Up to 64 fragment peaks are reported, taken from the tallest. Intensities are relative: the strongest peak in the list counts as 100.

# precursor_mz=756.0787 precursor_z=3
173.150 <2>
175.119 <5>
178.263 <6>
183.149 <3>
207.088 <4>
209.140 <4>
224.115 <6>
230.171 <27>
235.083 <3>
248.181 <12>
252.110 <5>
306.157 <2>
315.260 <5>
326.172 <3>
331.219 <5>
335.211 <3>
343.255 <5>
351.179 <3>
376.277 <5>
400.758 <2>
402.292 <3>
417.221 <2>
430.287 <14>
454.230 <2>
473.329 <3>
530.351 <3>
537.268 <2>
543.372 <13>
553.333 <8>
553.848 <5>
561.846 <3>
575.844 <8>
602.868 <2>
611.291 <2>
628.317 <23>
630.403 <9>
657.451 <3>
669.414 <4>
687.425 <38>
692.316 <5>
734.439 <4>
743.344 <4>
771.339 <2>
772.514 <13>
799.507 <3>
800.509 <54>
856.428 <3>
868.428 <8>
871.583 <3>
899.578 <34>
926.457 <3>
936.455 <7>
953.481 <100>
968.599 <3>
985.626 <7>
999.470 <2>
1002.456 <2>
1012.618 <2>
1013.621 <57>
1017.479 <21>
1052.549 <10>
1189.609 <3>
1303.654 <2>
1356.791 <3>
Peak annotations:
mz,ion
175.119,y1
224.115,internal NH-CO
230.171,cleaved tag
252.110,internal NH
326.172,internal PLD
331.219,b1
351.179,internal VNH
402.292,a2
417.221,y3
430.287,b2
454.230,internal PLDQ
543.372,b3
575.844,b9++
628.317,y5-CH4SO
630.403,b4
669.414,b5-H2O
687.425,b5
692.316,y5
743.344,y6-CH4SO
772.514,a6
800.509,b6
856.428,y7-CH4SO
871.583,a7
899.578,b7
953.481,y8-CH4SO
985.626,a8
999.470,y8-H2O
1013.621,b8
1017.479,y8
1052.549,y9-CH4SO
1189.609,y10-CH4SO
1303.654,y11-CH4SO
Suggested sequence: [+229.1629]-TVISGLVNHVPLDQM[+15.9949]QNR
Reliability: firm
Molecular formula: C94[13C]4H165N28[15N]O30S
Error: +1.8 ppm
Bonds covered: 13 of 17
Precursor neutral mass: 2265.214 Da

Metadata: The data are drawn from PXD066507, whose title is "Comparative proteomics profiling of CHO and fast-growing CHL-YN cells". The sample was prepared from Cricetulus griseus. The sample: tmt channels: CHO-K1-IgG cells, CHL-YN-IgG cells, lung tissue (triplicates); fraction: 24. Cleavage enzyme: trypsin. Acquired on Orbitrap Fusion Lumos with HCD.